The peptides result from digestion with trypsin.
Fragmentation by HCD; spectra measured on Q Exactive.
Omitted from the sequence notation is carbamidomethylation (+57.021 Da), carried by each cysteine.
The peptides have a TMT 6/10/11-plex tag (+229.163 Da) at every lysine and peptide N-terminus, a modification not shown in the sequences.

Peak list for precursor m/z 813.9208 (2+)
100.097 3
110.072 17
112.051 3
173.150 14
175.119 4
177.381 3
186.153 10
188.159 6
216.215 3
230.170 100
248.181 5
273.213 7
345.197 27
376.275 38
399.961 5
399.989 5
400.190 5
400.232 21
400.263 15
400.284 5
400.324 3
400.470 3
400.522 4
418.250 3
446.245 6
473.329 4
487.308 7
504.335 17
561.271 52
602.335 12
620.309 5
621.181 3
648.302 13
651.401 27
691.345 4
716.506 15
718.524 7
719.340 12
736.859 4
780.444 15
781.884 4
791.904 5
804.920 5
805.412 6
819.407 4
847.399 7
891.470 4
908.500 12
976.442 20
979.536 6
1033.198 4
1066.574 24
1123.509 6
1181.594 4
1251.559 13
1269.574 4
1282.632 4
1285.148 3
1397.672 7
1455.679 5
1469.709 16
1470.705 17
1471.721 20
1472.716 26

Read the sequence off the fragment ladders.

Precursor m/z 813.9208 at 2+ works out to 1625.827 Da neutral mass.

y fragments, read from the C-terminus, starting with one water and one proton (19.018):
y1 376.275: +357.257 = K(+229.16)
y2 504.335: +128.060 = Q
y3 651.401: +147.066 = F
y4 780.444: +129.043 = E
y5 908.500: +128.056 = Q
y6 979.536: +71.036 = A
y7 1066.574: +87.038 = S
y8 1181.594: +115.020 = D
y9 1282.632: +101.038 = T
Beyond the last y ion, up to the whole peptide (MH+): 344.20 = D with the terminal +229.16

b series, reading in from the N-terminus, initial value a proton (1.007):
b1 345.197: +344.190 = D with the terminal +229.16
b2 446.245: +101.048 = T
b3 561.271: +115.026 = D
b4 648.302: +87.031 = S
b5 719.340: +71.038 = A
b6 847.399: +128.059 = Q
b7 976.442: +129.043 = E
b8 1123.509: +147.067 = F
b9 1251.559: +128.050 = Q
Beyond the last b ion, up to the whole peptide (MH+, less water): 357.26 = K(+229.16)

DTDSAQEFQK, calculated mass 1625.830 Da, is the peptide that was matched.

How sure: very high, 99%
What each peak is:
| m/z | ion |
|---|---|
| 376.275 | y1 |
| 504.335 | y2 |
| 651.401 | y3 |
| 780.444 | y4 |
| 908.500 | y5 |
| 979.536 | y6 |
| 1066.574 | y7 |
| 1181.594 | y8 |
| 1282.632 | y9 |
| 345.197 | b1 |
| 446.245 | b2 |
| 561.271 | b3 |
| 648.302 | b4 |
| 719.340 | b5 |
| 847.399 | b6 |
| 976.442 | b7 |
| 1123.509 | b8 |
| 1251.559 | b9 |
| 487.308 | y2-NH3 |
| 891.470 | y5-NH3 |
| 418.250 | a2 |
| 620.309 | a4 |
| 691.345 | a5 |
| 819.407 | a6 |
| 804.920 | precursor-H2O^2+ |
| 805.412 | precursor-NH3^2+ |
| 230.170 | cleaved tag |